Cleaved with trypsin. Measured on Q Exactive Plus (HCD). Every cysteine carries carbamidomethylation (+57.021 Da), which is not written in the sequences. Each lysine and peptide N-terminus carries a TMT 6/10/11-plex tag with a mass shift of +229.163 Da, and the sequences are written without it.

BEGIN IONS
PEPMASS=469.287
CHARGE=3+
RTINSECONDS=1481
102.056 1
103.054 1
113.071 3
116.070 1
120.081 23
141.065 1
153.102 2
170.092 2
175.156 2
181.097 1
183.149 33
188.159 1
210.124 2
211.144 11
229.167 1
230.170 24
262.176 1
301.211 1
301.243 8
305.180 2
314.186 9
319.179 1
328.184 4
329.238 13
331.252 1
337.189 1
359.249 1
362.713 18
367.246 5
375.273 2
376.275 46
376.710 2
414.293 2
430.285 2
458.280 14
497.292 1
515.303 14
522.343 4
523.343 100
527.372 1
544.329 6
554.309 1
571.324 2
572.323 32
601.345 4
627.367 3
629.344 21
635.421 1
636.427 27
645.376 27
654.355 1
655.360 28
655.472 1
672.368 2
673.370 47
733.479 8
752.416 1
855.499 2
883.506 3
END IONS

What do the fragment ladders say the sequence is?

The precursor m/z of 469.287 at charge 3+ translates to a neutral mass of 1404.839 Da.

For the y series, read from the C-terminus and start from water plus a proton (19.018):
y1 376.275: +357.257 = K(+229.16)
y2 523.343: +147.068 = F
y3 636.427: +113.084 = L/I
y4 733.479: +97.052 = P
The gap from the last y ion to the whole peptide (MH+) is 672.37, which corresponds to an unresolved gap

With a proton (1.007) as the starting point, the b ladder from the N-terminus reads:
b1 329.238: +328.231 = V with the terminal +229.16
b2 458.280: +129.042 = E
b3 515.303: +57.023 = G
b4 572.323: +57.020 = G
b5 673.370: +101.047 = T
b7 883.506: +210.136 = a gap, perhaps L/I + P
Beyond the last b ion, up to the whole peptide (MH+, less water): 504.33 = a gap, perhaps F + K(+229.16)

Peptide: VEGGTPLFK | calculated mass: 1404.838 Da. Telling L from I takes more than these masses.

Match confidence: 0.99
Fragment matches: [(102.056, "imm E"), (120.081, "imm F"), (183.149, "int PL-CO"), (211.144, "int PL"), (230.170, "intact tag"), (262.176, "y2 2+"), (301.243, "a1"), (329.238, "b1"), (359.249, "y1-NH3"), (367.246, "y4 2+"), (376.275, "y1"), (430.285, "a2"), (458.280, "b2"), (497.292, "b3-H2O"), (515.303, "b3"), (523.343, "y2"), (544.329, "a4"), (554.309, "b4-H2O"), (572.323, "b4"), (636.427, "y3"), (645.376, "a5"), (655.360, "b5-H2O"), (673.370, "b5"), (733.479, "y4"), (752.416, "b6-H2O"), (883.506, "b7")]